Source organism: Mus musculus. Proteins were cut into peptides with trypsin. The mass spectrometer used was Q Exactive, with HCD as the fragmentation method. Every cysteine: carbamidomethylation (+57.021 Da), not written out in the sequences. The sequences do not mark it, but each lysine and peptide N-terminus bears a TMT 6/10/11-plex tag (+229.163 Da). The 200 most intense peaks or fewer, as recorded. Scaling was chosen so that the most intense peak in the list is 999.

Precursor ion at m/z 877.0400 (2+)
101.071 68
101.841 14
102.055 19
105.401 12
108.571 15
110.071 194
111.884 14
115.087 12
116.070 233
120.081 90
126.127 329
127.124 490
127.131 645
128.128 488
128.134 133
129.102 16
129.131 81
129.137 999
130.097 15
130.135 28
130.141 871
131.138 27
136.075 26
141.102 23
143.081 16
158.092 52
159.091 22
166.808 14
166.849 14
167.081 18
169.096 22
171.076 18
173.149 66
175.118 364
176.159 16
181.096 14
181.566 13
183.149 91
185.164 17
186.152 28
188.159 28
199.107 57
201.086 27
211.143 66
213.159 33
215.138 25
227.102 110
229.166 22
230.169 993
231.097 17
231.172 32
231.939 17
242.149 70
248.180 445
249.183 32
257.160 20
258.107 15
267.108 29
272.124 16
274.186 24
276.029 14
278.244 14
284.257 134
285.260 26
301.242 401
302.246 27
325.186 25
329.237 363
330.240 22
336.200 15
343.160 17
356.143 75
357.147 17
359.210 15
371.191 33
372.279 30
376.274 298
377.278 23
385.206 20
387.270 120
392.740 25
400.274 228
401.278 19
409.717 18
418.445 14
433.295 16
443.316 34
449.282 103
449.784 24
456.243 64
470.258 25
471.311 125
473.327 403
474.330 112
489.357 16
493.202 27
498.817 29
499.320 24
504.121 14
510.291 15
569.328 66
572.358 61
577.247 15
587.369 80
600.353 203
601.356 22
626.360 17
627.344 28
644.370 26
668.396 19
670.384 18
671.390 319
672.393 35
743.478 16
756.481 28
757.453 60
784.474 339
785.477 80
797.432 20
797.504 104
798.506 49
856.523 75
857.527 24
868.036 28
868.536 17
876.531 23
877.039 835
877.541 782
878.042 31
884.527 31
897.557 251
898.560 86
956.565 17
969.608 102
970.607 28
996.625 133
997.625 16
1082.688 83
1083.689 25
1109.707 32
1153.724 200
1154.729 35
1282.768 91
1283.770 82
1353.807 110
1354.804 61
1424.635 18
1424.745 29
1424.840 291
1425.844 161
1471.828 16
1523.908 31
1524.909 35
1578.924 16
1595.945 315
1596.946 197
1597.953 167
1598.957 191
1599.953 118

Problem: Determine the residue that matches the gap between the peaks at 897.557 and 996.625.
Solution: The difference is 99.068, which corresponds to valine (V), residue mass 99.068.

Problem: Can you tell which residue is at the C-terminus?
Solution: Arginine, i.e. R.

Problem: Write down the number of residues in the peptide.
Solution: The peptide has 14 residues.

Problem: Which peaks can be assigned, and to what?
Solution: y1 +R = 175.12 | y2 +V = 274.19 | y3 +L = 387.27 | y5 +QE = 644.37 | y6 +L = 757.45 | y7 +V = 856.52 | y8 +L = 969.61 | y9 +L = 1082.69 | y10 +A = 1153.72 | y11 +E = 1282.77 | y12 +A = 1353.81 | y13 +A = 1424.84 | b1 +V = 329.24 | b2 +A = 400.27 | b3 +A = 471.31 | b4 +E = 600.35 | b5 +A = 671.39 | b6 +L = 784.47 | b7 +L = 897.56 | b8 +V = 996.63 | b9 +L = 1109.71 | y1-17 = 158.09 | y2-17 = 257.16 | y5-18 = 626.36 | y5-17 = 627.34 | y12-18^2+ = 668.40 | a1 = 301.24 | a2 = 372.28 | a3 = 443.32 | a4 = 572.36 | a6 = 756.48 | precursor-18^2+ = 868.04 | precursor^2+ = 877.04 | int AA-28 = 115.09 | int AA = 143.08 | int LV-28 = 185.16 | int AE = 201.09 | int LV = 213.16 | int LQ = 242.15 | int QE = 258.11 | int AAE = 272.12 | int AAEA = 343.16 | int LQE = 371.19 | int AEAL = 385.21 | int VLQE = 470.26 | imm Q = 101.07 | imm E = 102.06 | tag ion = 230.17 | tag reporter = 126.13 | tag reporter = 127.12 | tag reporter = 127.13 | tag reporter = 128.13 | tag reporter = 128.13 | tag reporter = 129.13 | tag reporter = 129.14 | tag reporter = 130.14 | tag reporter = 130.14 | tag reporter = 131.14 | tag ion isotope = 231.17 | a1 isotope = 302.25 | b1 isotope = 330.24 | b2 isotope = 401.28 | b4 isotope = 601.36 | b5 isotope = 672.39 | b6 isotope = 785.48 | y7 isotope = 857.53 | precursor-18^2+ isotope = 868.54 | precursor^2+ isotope = 877.54 | precursor^2+ 2nd isotope = 878.04 | b7 isotope = 898.56 | y8 isotope = 970.61 | b8 isotope = 997.63 | y9 isotope = 1083.69 | y10 isotope = 1154.73 | y11 isotope = 1283.77 | y12 isotope = 1354.80 | y13 isotope = 1425.84

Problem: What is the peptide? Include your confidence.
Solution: VAAEALLVLQELVR (near certain)

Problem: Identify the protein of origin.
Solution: Cullin-associated NEDD8-dissociated protein 2 (Cand2, Q6ZQ73), residues 536 to 549.

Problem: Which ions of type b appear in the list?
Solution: b1, b2, b3, b4, b5, b6, b7, b8 and b9.